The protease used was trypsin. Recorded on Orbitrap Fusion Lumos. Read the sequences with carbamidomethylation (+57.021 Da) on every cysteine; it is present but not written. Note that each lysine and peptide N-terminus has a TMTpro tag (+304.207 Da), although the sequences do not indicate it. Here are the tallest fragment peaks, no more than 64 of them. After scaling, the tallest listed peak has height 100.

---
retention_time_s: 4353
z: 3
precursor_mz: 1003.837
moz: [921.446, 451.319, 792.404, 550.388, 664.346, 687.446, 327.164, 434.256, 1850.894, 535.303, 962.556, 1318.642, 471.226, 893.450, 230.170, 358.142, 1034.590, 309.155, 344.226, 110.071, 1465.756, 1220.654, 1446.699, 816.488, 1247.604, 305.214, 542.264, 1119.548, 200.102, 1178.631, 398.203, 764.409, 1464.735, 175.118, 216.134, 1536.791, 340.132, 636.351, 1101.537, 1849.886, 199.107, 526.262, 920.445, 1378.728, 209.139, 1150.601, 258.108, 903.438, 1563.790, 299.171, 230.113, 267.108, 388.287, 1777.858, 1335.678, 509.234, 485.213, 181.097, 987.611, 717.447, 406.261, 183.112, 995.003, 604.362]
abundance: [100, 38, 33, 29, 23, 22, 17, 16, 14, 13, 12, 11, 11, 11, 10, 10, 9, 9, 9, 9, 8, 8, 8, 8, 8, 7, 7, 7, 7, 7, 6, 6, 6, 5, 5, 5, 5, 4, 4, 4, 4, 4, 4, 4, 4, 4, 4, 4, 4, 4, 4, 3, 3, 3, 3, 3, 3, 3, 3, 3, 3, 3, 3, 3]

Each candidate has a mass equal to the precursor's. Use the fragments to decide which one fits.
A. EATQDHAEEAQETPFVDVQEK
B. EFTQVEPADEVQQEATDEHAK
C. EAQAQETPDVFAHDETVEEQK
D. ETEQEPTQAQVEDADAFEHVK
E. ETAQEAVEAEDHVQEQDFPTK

ETEQEPTQAQVEDADAFEHVK, listed as D. The b and y ions that match come to 2 for A, 2 for B, 3 for C, 19 for D and 4 for E.

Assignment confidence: near certain, 99%
Annotated peaks: 110.071 is H immonium, 181.097 is internal PT-H2O, 199.107 is internal PT, 200.102 is internal QA, 230.113 is internal TQ, 258.108 is internal EQ, 267.108 is internal EH, 299.171 is internal AQV, 305.214 is intact tag, 309.155 is internal PTQ-H2O, 327.164 is internal PTQ, 344.226 is y3 2+, 398.203 is internal PTQA, 406.261 is a1, 434.256 is b1, 451.319 is y1, 485.213 is internal AFEH, 526.262 is internal PTQAQ, 535.303 is b2, 550.388 is y2, 636.351 is a3, 664.346 is b3, 687.446 is y3, 764.409 is a4, 792.404 is b4, 816.488 is y4, 893.450 is a5, 903.438 is b5-H2O, 921.446 is b5, 1034.590 is y6, 1101.537 is b7-H2O, 1119.548 is b7, 1220.654 is y8, 1247.604 is b8, 1318.642 is b9, 1335.678 is y9, 1446.699 is b10, 1464.735 is y10, 1563.790 is y11